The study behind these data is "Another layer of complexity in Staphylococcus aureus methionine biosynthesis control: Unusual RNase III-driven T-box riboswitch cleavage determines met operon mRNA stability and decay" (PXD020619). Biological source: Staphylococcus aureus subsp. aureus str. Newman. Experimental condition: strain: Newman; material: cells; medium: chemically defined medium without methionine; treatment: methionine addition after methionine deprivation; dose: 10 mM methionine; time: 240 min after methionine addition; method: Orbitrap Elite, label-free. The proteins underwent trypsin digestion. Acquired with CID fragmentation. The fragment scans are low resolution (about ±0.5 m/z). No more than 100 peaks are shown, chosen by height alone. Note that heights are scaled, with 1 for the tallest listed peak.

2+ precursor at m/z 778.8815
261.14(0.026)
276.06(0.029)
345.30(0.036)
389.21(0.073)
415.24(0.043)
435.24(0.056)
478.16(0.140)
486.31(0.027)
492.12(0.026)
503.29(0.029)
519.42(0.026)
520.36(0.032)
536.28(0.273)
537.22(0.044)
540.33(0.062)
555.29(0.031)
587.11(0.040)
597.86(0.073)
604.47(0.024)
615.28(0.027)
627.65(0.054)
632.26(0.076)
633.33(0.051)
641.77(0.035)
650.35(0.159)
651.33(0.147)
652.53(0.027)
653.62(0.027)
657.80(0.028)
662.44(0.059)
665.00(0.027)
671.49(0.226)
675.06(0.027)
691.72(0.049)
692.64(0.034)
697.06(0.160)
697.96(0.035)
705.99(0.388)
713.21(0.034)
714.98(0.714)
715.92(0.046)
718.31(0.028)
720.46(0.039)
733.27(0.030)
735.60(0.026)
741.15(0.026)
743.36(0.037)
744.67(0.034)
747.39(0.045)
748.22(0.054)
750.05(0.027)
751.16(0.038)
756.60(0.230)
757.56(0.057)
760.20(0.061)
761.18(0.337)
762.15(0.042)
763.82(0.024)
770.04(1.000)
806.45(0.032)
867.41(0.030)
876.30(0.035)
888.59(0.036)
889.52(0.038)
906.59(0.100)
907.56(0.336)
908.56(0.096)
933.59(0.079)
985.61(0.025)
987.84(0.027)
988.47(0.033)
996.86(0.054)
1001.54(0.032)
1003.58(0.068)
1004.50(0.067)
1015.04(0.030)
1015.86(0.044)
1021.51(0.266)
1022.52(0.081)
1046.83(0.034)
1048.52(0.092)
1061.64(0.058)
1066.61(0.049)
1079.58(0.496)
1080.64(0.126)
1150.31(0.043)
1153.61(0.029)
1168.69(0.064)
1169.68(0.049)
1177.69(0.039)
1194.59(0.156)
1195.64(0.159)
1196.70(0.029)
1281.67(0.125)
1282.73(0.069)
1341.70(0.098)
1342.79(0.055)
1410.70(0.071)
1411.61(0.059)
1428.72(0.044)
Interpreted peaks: 389.21 = y3 +LEK, 536.28 = y4 +F, 651.33 = y5 +D, 907.56 = y7 +KK, 1022.52 = y8 +D, 1079.58 = y9 +G, 1194.59 = y10 +D, 1341.70 = y11 +F, 671.49 = y11++, 1428.72 = y12 +S, 714.98 = y12++, 478.16 = b4, 650.35 = b6 +GD, 906.59 = b8 +KK, 1021.51 = b9 +D, 1168.69 = b10 +F, 1281.67 = b11 +L, 1061.64 = y9-H2O, 1177.69 = y10-NH3, 632.26 = b6-H2O, 705.99 = b12++ or y12-H2O++, 770.04 = precursor-H2O++, 537.22 = y4 iso1, 908.56 = y7 iso1, 1080.64 = y9 iso1, 1169.68 = b10 iso1, 1282.73 = b11 iso1, 1342.79 = y11 iso1
Possible peptides:
1. [Carbamidomethyl]-ASFDGDKKDFLEK 90%
Calculated monoisotopic mass: 1555.7518 Da | Backbone bonds with an ion: 10 of 12 | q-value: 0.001 | Protein's organism: Staphylococcus aureus | Measured neutral mass: 1555.748 Da | Residues the ladder does not order: E12-K13